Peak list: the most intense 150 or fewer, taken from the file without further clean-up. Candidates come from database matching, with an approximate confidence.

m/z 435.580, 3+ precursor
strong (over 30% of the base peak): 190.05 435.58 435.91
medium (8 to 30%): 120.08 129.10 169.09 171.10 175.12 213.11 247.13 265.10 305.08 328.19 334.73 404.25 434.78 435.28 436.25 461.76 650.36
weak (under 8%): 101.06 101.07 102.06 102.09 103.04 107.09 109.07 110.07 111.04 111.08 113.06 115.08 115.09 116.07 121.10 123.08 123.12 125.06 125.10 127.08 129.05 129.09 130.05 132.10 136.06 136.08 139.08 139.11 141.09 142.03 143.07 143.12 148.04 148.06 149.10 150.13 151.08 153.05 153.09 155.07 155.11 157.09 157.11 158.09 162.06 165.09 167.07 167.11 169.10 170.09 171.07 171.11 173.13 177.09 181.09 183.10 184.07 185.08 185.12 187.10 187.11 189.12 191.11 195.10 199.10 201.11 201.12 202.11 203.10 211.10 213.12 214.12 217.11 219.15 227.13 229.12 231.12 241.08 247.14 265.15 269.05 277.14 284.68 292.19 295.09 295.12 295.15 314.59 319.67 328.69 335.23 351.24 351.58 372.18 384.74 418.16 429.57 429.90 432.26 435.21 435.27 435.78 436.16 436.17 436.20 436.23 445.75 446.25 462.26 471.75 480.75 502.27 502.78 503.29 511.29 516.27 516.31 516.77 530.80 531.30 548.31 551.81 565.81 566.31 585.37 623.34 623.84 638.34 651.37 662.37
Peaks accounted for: y1 = 175.12, y4 = 432.26, y5 = 503.29, y6 = 650.36, b2(2+) = 157.11, b5(2+) = 328.19, b8(2+) = 480.75, b9(2+) = 516.27, b10(2+) = 565.81, y1-17 = 158.09, b5-17 = 638.34, b5-17(2+) = 319.67, b8-18(2+) = 471.75, parent-18(3+) = 429.57, parent-17(3+) = 429.90, parent(3+) = 435.58, immonium F = 120.08, b5(2+) 13C = 328.69, parent(3+) 13C = 435.91, b9(2+) 13C = 516.77, b10(2+) 13C = 566.31, y6 13C = 651.37
Best match: RRLNDFASAVR
Confidence in the match: confident, 99%
Close rivals: n/a
Modified residues: none; Molecular formula: C55H93N21O16; Calculated mass: 1303.7109 Da; Matched intensity: 32%; Backbone bonds with an ion: 7 of 10; Taxon: Mus musculus

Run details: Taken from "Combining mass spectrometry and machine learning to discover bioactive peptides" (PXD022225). The sample was prepared from Mus musculus. Experimental condition: material: brain; strain: C57BL/KS; genotype: Lepr db/+; health: lean control; time: age 15 weeks. Measurement was carried out with no protease digestion. MS/MS fragmentation: HCD.